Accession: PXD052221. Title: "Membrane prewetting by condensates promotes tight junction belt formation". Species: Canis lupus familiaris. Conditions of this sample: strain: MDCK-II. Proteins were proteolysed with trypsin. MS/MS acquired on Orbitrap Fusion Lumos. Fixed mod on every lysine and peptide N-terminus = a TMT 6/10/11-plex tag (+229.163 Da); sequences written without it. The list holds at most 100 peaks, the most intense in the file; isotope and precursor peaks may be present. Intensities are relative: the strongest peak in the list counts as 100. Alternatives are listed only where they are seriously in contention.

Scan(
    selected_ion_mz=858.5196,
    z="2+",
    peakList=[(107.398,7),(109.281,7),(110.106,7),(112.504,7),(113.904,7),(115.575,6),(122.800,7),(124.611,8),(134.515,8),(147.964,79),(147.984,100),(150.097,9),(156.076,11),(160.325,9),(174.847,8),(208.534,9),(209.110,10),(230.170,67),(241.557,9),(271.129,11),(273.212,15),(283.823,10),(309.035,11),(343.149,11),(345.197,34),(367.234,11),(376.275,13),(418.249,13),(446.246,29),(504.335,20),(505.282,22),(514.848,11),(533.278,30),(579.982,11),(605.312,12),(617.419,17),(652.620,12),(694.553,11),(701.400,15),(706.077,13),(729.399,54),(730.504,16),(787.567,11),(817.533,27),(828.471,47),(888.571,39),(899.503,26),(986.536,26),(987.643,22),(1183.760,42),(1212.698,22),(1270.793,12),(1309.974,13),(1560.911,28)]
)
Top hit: DTSPVVASLLQK (confidence 99%)
Elemental formula: C71[13C]8H136N16[15N]2O23
Calculated mass: 1715.0235 Da
Intensity explained: 55%
Bonds covered: 10 of 11
From protein: Arrestin domain-containing protein 1 (ARRDC1, A0A8C0RDZ2)
Residues: 196-207
Species: Canis lupus
Residues whose order the peaks leave open: P4-V5
Peaks accounted for:
- tag ion, 230.17
- b1, 345.20
- int(PVVA), 367.23
- y1, 376.28
- a2, 418.25
- b2, 446.25
- y2, 504.34
- a3, 505.28
- b3, 533.28
- y3, 617.42
- a5, 701.40
- b5, 729.40
- y4, 730.50
- y5, 817.53
- b6, 828.47
- y6, 888.57
- b7, 899.50
- b8, 986.54
- y7, 987.64
- y9, 1183.76
- b10, 1212.70
- y10, 1270.79